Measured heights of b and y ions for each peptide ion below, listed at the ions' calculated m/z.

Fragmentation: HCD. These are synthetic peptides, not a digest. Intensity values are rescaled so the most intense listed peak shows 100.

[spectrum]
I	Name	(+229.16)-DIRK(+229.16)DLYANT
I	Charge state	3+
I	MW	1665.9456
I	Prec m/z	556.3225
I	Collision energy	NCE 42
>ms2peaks
120.066:11 y1+
234.108:5 y2+
307.695:4 b3++
345.197:100 b1+
458.281:11 b2+
486.324:4 b4++
543.837:26 b5++
600.379:8 b6++
605.343:2 y8++
614.382:5 b3+
661.885:26 y9++
681.911:14 b7++
717.429:6 b8++
774.451:5 b9++

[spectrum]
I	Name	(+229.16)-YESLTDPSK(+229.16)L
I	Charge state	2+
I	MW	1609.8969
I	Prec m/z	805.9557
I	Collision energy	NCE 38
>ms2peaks
393.234:18 b1+
489.360:7 y2+
522.276:22 b2+
576.392:4 y3+
609.308:15 b3+
673.445:100 y4+
722.392:10 b4+
740.408:6 b9++
788.472:7 y5+
823.440:7 b5+
889.519:7 y6+
938.467:68 b6+
1002.603:3 y7+
1089.635:6 y8+
1218.678:3 y9+

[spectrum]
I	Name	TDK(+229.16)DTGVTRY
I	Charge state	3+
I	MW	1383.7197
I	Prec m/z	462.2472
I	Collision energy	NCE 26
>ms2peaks
182.081:17 y1+
217.082:18 b2+
287.674:10 b3++
345.187:16 b4++
395.711:8 b5++
424.222:3 b6++
439.230:23 y3+
538.298:14 y4+
574.340:18 b3+
584.830:37 y8++
595.320:100 y5+
602.330:15 b9++
642.343:16 y9++
689.367:16 b4+
696.367:26 y6+
811.394:14 y7+

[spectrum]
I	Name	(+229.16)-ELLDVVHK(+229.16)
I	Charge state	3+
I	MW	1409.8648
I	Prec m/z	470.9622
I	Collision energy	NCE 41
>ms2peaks
257.171:35 y2++
306.705:2 y3++
359.213:19 b1+
376.276:48 y1+
472.297:25 b2+
513.335:37 y2+
585.381:12 b3+
612.403:6 y3+
700.408:100 b4+
799.476:12 b5+
898.545:2 b6+

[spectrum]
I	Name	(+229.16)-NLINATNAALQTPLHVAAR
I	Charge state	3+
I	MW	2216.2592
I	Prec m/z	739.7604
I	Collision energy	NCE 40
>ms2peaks
175.119:100 y1+
277.164:9 y5++
317.193:21 y3+
344.213:24 b1+
382.232:10 y7++
416.262:86 y4+
457.297:84 b2+
553.320:18 y5+
570.381:91 b3+
666.405:12 y6+
684.424:96 b4+
755.461:62 b5+
763.457:93 y7+
824.450:14 y16++
856.509:24 b6+
864.505:44 y8+
901.510:11 b15++
970.552:33 b7+
992.564:50 y9+
1041.589:21 b8+
1105.648:38 y10+
1112.626:20 b9+
1176.685:20 y11+

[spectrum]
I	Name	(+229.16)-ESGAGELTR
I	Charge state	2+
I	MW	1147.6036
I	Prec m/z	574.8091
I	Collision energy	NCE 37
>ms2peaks
175.119:18 y1+
276.167:2 y2+
359.213:9 b1+
389.251:10 y3+
446.245:3 b2+
503.266:4 b3+
575.315:100 y5+
631.325:12 b5+
646.352:2 y6+
703.373:5 y7+
760.367:44 b6+
790.405:19 y8+
873.452:14 b7+
974.499:8 b8+

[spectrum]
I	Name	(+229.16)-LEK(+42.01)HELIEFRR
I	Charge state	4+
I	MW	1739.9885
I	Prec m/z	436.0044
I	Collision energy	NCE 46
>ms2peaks
175.119:100 y1+
239.648:51 y3++
304.169:10 y4++
343.254:67 b1+
360.711:9 y5++
390.234:15 b4++
417.253:22 y6++
454.756:22 b5++
472.297:85 b2+
478.288:7 y3+
481.775:15 y7++
550.304:5 y8++
607.331:8 y4+
642.402:44 b3+
720.415:7 y5+

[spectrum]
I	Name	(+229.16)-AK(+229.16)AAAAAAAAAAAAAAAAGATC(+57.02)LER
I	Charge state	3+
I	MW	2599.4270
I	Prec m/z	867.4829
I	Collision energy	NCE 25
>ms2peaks
175.119:6 y1+
304.162:4 y2+
542.848:6 b8++
577.276:7 y4+
578.366:20 b9++
613.885:42 b10++
649.403:60 b11++
678.324:10 y5+
684.922:86 b12++
720.440:100 b13++
749.361:12 y6+
755.959:99 b14++
791.477:90 b15++
806.383:59 y7+
826.996:76 b16++
862.515:52 b17++
877.420:47 y8+
898.033:34 b18++
926.544:11 b19++
948.457:46 y9+
962.062:6 b20++
1012.586:7 b21++
1019.494:45 y10+
1084.688:4 b8+
1090.531:39 y11+
1161.568:31 y12+
1213.665:6 b24++
1232.605:20 y13+
1303.642:14 y14+
1374.679:8 y15+

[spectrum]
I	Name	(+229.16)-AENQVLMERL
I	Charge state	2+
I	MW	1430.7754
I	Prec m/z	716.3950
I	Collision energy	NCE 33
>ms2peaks
132.102:7 y1+
288.203:59 y2+
301.207:54 b1+
417.246:9 y3+
430.250:54 b2+
544.293:22 b3+
548.286:21 y4+
661.370:23 y5+
672.351:86 b4+
771.420:100 b5+
884.504:84 b6+
888.497:14 y7+
1002.540:41 y8+
1015.544:29 b7+
1131.583:26 y9+
1144.587:33 b8+

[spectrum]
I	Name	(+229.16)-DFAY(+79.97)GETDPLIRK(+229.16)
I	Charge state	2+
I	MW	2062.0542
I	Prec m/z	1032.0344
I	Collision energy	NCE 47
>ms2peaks
345.197:100 b1+
376.276:40 y1+
492.266:37 b2+
532.377:4 y2+
563.303:25 b3+
645.461:2 y3+
758.545:1 y4+
806.332:5 b4+
855.598:50 y5+
863.354:3 b5+
992.396:2 b6+
1208.471:3 b8+